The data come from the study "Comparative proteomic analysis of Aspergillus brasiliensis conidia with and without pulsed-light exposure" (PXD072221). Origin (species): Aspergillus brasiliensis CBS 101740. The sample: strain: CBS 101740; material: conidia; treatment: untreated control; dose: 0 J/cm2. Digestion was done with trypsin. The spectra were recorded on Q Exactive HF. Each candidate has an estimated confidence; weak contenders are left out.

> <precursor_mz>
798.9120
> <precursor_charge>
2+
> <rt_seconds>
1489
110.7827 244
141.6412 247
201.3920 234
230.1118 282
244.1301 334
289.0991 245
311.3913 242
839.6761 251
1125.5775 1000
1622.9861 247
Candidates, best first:
1) KDEVPMQVHLASSR | tentative
Measured neutral mass: 1595.809 Da
What each peak is:
1125.5775 y10
244.1301 b2